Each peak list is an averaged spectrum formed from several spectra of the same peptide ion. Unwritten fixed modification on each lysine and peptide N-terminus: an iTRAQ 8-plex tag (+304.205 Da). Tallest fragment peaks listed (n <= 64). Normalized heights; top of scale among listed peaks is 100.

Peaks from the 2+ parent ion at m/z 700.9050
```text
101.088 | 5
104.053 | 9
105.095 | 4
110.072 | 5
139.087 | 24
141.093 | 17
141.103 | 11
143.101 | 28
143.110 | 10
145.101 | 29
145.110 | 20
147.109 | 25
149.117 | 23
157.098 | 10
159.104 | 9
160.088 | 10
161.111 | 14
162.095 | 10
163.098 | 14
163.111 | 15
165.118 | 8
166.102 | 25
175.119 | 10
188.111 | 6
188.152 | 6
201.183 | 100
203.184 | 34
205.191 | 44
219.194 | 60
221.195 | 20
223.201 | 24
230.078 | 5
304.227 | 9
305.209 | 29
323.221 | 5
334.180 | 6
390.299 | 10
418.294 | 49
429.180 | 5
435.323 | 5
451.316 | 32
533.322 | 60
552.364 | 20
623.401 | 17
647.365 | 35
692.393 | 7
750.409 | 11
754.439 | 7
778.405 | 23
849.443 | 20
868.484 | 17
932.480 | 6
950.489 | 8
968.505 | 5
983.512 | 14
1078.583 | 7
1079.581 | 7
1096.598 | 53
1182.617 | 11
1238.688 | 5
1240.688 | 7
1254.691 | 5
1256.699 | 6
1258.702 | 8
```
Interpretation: LDNMATK
P(correct): 0.99
PTMs: only the fixed ones | Calculated monoisotopic mass: 1399.7955 Da | Explained intensity: 33% | Bond coverage: 6 of 6 | Protein's organism: Escherichia coli | Stretches of unproven order: none
What each peak is:
451.316,y1+
552.364,y2+
623.401,y3+
754.439,y4+
868.484,y5+
983.512,y6+
418.294,b1+
533.322,b2+
647.365,b3+
778.405,b4+
849.443,b5+
950.489,b6+
932.480,b6-H2O+
390.299,a1+
750.409,a4+
692.393,parent-NH3++
104.053,imm(M)
305.209,tag ion

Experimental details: The origin of the sample is Escherichia coli. The method of fragmentation was HCD.